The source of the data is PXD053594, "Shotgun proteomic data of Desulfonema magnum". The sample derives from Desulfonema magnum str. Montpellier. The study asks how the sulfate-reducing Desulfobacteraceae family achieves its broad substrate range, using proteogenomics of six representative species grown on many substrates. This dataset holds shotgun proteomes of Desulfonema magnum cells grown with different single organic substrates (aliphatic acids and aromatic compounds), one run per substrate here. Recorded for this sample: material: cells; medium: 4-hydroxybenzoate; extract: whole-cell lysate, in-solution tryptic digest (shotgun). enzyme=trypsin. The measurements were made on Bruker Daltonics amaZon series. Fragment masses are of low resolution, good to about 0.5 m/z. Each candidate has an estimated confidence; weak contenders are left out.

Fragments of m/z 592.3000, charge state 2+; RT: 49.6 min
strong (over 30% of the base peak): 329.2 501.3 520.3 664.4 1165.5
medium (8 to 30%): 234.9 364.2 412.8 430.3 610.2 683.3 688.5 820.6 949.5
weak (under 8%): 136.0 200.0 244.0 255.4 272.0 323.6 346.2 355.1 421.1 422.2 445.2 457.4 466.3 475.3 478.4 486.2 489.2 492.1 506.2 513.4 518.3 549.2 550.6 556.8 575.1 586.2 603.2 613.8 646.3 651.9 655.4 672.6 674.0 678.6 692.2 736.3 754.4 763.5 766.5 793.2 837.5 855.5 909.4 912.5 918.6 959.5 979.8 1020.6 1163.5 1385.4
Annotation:
| m/z | ion |
|---|---|
| 329.2 | y3 |
| 430.3 | y4 |
| 501.3 | y5 |
| 664.4 | y6 |
| 763.5 | y7 |
| 820.6 | y8 |
| 949.5 | y9 |
| 475.3 | y9^2 |
| 1020.6 | y10 |
| 364.2 | b3 |
| 421.1 | b4 |
| 520.3 | b5 |
| 683.3 | b6 |
| 754.4 | b7 |
| 855.5 | b8 |
| 912.5 | b9 |
| 346.2 | b3-H2O |
| 736.3 | b7-H2O |
| 837.5 | b8-H2O |
Proposed sequence: YAEGVYATGPR (confidence 0.99)
Mods: none | Chemical formula: C53H78N14O17 | Explained intensity: 54% | Bond coverage: 9 of 10 | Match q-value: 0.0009 | From protein: Amino acid ABC transporter, substrate-binding protein (dnm_011280, A0A975GKZ2) | Order not fixed by the main ion series: P10-R11